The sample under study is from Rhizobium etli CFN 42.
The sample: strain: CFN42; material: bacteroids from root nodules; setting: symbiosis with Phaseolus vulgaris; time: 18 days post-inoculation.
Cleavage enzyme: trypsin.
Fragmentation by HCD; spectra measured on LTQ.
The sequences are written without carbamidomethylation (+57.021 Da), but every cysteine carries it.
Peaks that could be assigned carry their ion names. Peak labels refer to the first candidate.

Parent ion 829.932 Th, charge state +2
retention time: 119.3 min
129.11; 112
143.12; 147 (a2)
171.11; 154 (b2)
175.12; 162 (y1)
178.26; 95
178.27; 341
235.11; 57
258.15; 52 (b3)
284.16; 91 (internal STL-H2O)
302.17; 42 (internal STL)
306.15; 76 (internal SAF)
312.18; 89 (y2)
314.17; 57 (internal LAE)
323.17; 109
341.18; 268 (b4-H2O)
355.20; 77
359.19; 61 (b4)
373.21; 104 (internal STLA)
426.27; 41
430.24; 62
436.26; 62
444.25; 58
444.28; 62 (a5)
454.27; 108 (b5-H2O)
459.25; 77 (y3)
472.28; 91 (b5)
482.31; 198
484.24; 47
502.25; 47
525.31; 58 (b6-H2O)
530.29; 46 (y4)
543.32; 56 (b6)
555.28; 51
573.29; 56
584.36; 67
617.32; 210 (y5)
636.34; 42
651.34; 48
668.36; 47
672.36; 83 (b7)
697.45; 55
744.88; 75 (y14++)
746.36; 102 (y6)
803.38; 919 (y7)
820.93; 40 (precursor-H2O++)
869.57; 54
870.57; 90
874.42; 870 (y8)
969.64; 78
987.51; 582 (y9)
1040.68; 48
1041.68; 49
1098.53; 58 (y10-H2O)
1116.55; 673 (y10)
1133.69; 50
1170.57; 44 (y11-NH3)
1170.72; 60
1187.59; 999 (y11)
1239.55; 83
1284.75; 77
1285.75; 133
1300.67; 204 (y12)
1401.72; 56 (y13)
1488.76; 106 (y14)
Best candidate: AVSTLAELAGESAFHR (99%)
Modified residues: none | Formula: C72H115N21O24 | Cleavages seen: 14 of 15 | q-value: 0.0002 | Protein: 2-oxoglutarate dehydrogenase E1 component (sucA, Q2K3F2) | Protein's organism: Rhizobium etli | Observed mass: 1657.849 Da | Order not fixed by the main ion series: A1-V2